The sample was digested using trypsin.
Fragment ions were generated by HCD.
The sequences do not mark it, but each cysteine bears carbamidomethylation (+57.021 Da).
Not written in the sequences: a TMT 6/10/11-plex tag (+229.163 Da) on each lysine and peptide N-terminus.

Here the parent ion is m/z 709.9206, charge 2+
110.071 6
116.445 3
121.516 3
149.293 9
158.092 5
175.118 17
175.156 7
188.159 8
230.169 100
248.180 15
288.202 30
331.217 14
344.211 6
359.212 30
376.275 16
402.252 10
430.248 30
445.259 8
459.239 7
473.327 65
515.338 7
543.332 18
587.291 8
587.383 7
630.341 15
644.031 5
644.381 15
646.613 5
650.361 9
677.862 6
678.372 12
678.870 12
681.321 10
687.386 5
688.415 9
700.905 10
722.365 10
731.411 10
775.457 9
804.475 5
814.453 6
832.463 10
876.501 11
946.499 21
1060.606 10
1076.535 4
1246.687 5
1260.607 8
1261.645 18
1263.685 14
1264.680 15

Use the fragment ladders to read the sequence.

Given a precursor m/z of 709.9206 and a charge of 2+, the neutral mass equals 1417.827 Da.

y ladder as read from the C-terminus, with water plus a proton (19.018) as the base:
y1 376.275: +357.257 = K(+229.16)
y2 473.327: +97.052 = P
y4 688.415: +215.088 = a gap that fits N + T, or Q + S (order open)
y5 775.457: +87.042 = S
y6 876.501: +101.044 = T
y8 1060.606: +184.105 = a gap that fits A + L/I (order open)
The last y ion falls 358.23 short of MH+, which corresponds to E with the terminal +229.16

b fragments, read from the N-terminus, starting with one proton (1.007):
b1 359.212: +358.205 = E with the terminal +229.16
b2 430.248: +71.036 = A
b3 543.332: +113.084 = L/I
b4 644.381: +101.049 = T
b5 731.411: +87.030 = S
b6 832.463: +101.052 = T
b7 946.499: +114.036 = N
The whole peptide (MH+ - H2O) lies 454.32 above the last b ion, matching a gap that fits K(+229.16) + P (order open)

The matching sequence is EALTSTNPK, which has a calculated mass of 1417.818 Da. Note that the steps do not separate L from I.

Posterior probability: 90%
Peaks accounted for:
tag ion 230.169
y2 473.327
b1 359.212
b2 430.248
b7 946.499
b3 543.332
y1 376.275
b4 644.381
a1 331.217
y6 876.501
y8 1060.606
b5 731.411
precursor-H2O 2+ 700.905
b6 832.463
a2 402.252
y4 688.415
y5 775.457
a3 515.338
b6-H2O 814.453